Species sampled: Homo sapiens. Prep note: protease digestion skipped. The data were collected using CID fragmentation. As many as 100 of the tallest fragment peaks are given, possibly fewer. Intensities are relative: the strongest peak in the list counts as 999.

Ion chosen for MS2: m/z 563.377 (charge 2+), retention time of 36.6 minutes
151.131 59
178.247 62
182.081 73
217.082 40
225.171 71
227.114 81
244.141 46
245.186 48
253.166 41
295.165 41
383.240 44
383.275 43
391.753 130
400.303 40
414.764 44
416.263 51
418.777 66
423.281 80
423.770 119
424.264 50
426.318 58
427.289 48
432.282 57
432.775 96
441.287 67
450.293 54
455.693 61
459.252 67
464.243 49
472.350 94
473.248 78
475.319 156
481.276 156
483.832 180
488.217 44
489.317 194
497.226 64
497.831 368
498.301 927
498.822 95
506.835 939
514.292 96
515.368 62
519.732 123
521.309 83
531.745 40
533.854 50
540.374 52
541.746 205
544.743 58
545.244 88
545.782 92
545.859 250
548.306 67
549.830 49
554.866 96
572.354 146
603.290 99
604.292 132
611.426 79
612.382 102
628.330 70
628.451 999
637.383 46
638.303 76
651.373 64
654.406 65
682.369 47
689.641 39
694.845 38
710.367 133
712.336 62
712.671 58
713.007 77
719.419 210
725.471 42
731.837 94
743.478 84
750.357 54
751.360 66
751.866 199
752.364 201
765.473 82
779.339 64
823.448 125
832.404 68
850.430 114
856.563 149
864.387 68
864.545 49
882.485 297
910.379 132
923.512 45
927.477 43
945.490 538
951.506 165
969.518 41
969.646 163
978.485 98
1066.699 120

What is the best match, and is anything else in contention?
RLLDRKVLL (near certain)

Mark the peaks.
{"y(2)": 245.186, "b(2)-NH3": 253.166, "b(6)-NH3++": 383.240, "b(3)": 383.275, "b(6)++": 391.753, "b(7)-H2O++": 432.282, "b(7)-NH3++": 432.775, "b(7)++": 441.287, "y(4)": 472.350, "b(4)-NH3": 481.276, "b(8)-NH3++": 489.317, "b(8)++": 497.831, "b(4)": 498.301, "p-NH3++": 554.866, "y(5)-NH3": 611.426, "y(5)": 628.451, "b(5)-NH3": 637.383, "b(5)": 654.406, "y(6)-H2O": 725.471, "y(6)": 743.478, "b(6)-NH3": 765.473, "y(7)": 856.563, "b(7)-NH3": 864.545, "y(8)": 969.646}
Apparently also in the isolation window: SRYFGVLQR (2+, m/z 563.31): b(2) 244.141, y(3) 416.263, y(5) 572.354, b(6) 710.367, y(6) 719.419, b(7) 823.448, y(7) 882.485, b(8) 951.506